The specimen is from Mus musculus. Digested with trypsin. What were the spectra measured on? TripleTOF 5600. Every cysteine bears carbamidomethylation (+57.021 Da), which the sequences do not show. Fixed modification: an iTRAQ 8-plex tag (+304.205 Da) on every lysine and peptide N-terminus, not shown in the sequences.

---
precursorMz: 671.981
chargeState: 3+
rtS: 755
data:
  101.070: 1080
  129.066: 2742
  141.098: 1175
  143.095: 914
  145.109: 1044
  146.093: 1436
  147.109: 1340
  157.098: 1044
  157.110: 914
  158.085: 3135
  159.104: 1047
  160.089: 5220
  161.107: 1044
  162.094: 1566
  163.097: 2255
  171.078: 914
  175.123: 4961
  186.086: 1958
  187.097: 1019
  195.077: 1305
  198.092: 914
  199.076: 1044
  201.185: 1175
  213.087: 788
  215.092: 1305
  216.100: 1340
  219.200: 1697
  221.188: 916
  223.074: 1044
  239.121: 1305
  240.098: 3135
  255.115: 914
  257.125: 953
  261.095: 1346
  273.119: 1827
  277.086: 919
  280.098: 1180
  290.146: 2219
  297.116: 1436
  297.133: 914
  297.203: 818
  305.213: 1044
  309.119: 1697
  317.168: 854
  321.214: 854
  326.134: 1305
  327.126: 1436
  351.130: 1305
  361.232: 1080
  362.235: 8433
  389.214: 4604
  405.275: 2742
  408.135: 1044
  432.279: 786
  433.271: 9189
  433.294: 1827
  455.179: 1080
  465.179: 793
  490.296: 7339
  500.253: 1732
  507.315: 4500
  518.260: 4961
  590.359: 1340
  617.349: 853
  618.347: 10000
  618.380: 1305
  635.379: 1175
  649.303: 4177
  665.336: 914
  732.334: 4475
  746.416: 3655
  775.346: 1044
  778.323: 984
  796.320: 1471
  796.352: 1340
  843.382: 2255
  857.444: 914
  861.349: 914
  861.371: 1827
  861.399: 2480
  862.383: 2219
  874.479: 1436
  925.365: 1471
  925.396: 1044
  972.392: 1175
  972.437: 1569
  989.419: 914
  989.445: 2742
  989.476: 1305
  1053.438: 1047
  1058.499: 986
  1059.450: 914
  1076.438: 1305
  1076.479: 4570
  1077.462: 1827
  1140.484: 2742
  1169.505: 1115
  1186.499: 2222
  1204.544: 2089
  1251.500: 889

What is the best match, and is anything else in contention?
GAGQQQSQEM[+15.9949]MEVDR (prob. 95%)

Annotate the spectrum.
618.347 = b4 | 433.271 = b2 | 362.235 = b1 | 490.296 = b3 | 518.260 = y4 | 389.214 = y3 | 732.334 = y6-CH4SO | 649.303 = y5 | 746.416 = b5 | 405.275 = a2 | 989.445 = y8-CH4SO | 1140.484 = y9 | 290.146 = y2 | 273.119 = y2-NH3 | 500.253 = y4-H2O | 796.320 = y6 | 925.365 = y7 | 874.479 = b6 | 590.359 = a4 | 101.070 = imm Q | 1053.438 = y8 | 305.213 = intact tag | 778.323 = y6-H2O | 257.125 = internal AGQ | 157.110 = y1-H2O | 857.444 = b6-NH3 | 1251.500 = y10-NH3

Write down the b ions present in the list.
b1, b2, b3, b4, b5 and b6.

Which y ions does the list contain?
y2, y3, y4, y5, y6, y7, y8 and y9.

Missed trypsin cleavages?
No, none.